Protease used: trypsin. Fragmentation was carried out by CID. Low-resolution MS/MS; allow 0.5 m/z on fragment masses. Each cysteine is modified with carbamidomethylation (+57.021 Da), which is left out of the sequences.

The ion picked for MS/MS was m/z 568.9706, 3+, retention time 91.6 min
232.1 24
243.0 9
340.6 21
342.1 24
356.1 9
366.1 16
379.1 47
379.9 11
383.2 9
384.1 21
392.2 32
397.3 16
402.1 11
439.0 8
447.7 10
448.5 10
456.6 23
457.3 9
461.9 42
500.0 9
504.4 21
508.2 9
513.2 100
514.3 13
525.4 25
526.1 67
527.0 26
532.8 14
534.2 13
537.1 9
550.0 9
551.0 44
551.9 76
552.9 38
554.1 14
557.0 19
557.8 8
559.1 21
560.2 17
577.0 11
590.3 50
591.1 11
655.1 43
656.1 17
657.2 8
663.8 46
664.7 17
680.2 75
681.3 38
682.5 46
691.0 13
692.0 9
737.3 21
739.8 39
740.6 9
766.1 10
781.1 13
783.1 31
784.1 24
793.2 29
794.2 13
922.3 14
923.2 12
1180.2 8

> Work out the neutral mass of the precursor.
The neutral mass is 1703.890 Da, from (m/z − 1.00728) × 3.

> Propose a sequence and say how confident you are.
ILDPLQLEQEFFGR (prob. 99%)

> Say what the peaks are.
513.2 is y8^2, 680.2 is b6, 526.1 is y4, 590.3 is b10^2, 379.1 is y3, 663.8 is b11^2, 682.5 is y11^2, 655.1 is y5, 461.9 is b8^2, 739.8 is y12^2, 681.3 is b6 13C, 392.2 is y6^2, 783.1 is y6, 793.2 is b7, 527.0 is y4 13C, 342.1 is b3, 232.1 is y2, 456.6 is y7^2, 737.3 is b12^2, 656.1 is y5 13C, 397.3 is b7^2, 922.3 is b8, 534.2 is b5-H2O, 794.2 is b7 13C, 577.0 is y9^2, 379.9 is y3 13C, 766.1 is b13^2 or y6-NH3, 508.2 is y4-H2O, 439.0 is b4

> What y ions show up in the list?
y2, y3, y4, y5, y6, y7, y8, y9, y11 and y12.